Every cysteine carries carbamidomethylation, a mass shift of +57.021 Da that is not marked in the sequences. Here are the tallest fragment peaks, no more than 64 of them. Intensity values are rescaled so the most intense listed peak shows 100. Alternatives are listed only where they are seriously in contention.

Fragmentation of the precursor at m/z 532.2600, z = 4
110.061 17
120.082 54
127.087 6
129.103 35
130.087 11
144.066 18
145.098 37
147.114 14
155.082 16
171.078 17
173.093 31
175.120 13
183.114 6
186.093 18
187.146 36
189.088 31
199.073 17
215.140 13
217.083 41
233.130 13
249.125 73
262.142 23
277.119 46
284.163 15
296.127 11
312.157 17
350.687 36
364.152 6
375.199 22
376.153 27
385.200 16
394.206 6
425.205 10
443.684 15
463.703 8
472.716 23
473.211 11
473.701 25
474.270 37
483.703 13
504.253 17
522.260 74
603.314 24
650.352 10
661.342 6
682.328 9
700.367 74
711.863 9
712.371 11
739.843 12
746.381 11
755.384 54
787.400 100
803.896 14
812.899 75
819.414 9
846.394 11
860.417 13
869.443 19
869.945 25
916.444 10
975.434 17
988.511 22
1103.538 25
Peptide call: ATDTLDSTGRVTEEKPYDK (good)
Formula: C89H144N24O36
Calculated mass: 2125.0175 Da
Protein: Pseudouridylate synthase TRUB1 (TRUB1, Q8WWH5)
Protein positions: 158-176
Peaks accounted for: 147.114 is y1 | 262.142 is y2 | 425.205 is y3 | 522.260 is y4 | 650.352 is y5 | 661.342 is y11^2 | 711.863 is y12^2 | 755.384 is y13^2 | 812.899 is y14^2 | 869.443 is y15^2 | 173.093 is b2 | 129.103 is y1-H2O | 130.087 is y1-NH3 | 504.253 is y4-H2O | 746.381 is y13-H2O^2 | 803.896 is y14-H2O^2 | 155.082 is b2-H2O | 145.098 is a2 | 376.153 is int. PYD | 712.371 is y12^2 iso1 | 869.945 is y15^2 iso1

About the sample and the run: The biological material was derived from Homo sapiens. The proteins were cleaved with trypsin. Fragmentation by HCD.